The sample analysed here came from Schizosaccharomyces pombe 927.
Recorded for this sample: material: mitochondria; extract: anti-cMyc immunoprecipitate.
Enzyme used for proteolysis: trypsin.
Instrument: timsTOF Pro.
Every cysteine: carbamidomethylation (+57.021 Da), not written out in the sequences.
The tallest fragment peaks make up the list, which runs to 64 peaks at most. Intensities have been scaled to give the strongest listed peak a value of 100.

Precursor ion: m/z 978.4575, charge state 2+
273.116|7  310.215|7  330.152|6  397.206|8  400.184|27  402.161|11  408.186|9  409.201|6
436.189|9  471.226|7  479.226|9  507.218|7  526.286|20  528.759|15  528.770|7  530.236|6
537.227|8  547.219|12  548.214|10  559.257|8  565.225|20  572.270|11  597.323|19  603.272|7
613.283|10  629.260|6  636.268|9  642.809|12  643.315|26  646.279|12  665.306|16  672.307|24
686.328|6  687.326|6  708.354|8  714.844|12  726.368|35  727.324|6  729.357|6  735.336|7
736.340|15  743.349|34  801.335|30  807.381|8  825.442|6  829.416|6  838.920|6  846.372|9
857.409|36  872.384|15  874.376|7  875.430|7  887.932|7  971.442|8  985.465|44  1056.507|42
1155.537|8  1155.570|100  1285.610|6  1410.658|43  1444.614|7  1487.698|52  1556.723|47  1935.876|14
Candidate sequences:
  LPVSEAEMQAVESGGAYAF (very strong)
Modified residues: none
Precursor mass error: +1.1 ppm
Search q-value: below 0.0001
From protein: Alpha-ketoglutarate dehydrogenase subunit 4, mitochondrial (kgd4, G2TRP3)
Residues: 71-89
Protein's organism: Schizosaccharomyces pombe
Residues whose order the peaks leave open: L1-V3, S4-E5, S13-G15, Y17-F19
Explained peaks: 310.215 (b3) | 400.184 (y3) | 471.226 (y4) | 526.286 (b5) | 597.323 (b6) | 613.283 (PVSEAE internal) | 672.307 (y7) | 708.354 (b7-H2O) | 726.368 (b7) | 801.335 (y8) | 829.416 (a8) | 857.409 (b8) | 971.442 (y10) | 985.465 (b9) | 1056.507 (b10) | 1155.570 (b11) | 1410.658 (b14-H2O) | 1556.723 (b16)